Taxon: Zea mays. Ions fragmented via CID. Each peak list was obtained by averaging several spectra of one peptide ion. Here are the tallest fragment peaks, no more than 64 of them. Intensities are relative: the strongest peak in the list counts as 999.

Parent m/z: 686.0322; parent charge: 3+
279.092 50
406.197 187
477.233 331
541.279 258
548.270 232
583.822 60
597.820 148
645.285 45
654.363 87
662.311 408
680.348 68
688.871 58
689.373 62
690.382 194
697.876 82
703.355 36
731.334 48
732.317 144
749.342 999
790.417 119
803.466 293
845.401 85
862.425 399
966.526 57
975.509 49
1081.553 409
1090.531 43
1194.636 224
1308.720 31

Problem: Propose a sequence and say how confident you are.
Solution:
1) AGIHPTIIYDIISNAAGSSR (prob. 99%)

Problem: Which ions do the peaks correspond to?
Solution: y8 = 749.34 | b10 = 1081.55 | y7 = 662.31 | y9 = 862.43 | y5 = 477.23 | b8 = 803.47 | b10 2+ = 541.28 | y6 = 548.27 | b11 = 1194.64 | b7 = 690.38 | y4 = 406.20 | b11 2+ = 597.82 | y8-NH3 = 732.32 | b15 2+ = 790.42 | b12 2+ = 654.36 | y9-NH3 = 845.40 | b13 2+ = 697.88 | prec-NH3 3+ = 680.35 | b13-H2O 2+ 13C = 689.37 | b13-H2O 2+ = 688.87 | b9 = 966.53 | internal YD = 279.09 | y10 = 975.51 | y8-H2O = 731.33 | y7-NH3 = 645.29 | y11 = 1090.53 | internal PTIIYD = 703.36

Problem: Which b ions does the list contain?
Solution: b7, b8, b9, b10, b11, b12, b13 and b15.